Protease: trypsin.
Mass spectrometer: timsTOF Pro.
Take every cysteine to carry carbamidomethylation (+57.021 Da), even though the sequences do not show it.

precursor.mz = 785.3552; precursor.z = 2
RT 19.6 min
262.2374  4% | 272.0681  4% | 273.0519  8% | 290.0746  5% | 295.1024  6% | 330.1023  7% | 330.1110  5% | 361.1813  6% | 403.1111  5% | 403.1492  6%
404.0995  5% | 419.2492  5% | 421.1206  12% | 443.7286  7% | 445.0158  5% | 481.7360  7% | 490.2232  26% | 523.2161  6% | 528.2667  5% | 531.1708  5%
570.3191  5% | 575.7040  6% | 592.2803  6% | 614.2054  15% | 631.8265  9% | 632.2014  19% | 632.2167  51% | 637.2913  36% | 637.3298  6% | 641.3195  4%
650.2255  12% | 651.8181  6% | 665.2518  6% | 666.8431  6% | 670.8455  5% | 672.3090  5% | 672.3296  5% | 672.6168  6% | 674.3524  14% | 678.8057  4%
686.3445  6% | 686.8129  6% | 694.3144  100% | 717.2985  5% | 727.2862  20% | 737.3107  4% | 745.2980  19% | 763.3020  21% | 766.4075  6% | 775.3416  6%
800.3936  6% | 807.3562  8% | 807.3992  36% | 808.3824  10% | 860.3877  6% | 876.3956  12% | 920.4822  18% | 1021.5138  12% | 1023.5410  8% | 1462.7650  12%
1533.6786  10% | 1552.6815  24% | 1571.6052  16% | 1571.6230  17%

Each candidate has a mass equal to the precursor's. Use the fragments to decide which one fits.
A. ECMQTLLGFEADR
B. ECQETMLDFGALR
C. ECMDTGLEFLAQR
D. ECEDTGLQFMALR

Final answer: A, ECMQTLLGFEADR. Number of matched b and y ions: 10 for A, 1 for B, 1 for C and 0 for D.

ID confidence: very strong
Assigned peaks:
361.18  y3
490.22  y4
637.29  y5
694.31  y6
807.40  y7
920.48  y8
421.12  b3
650.23  b5
763.30  b6
876.40  b7
272.07  b2-H2O
403.11  b3-H2O
531.17  b4-H2O
632.22  b5-H2O
745.30  b6-H2O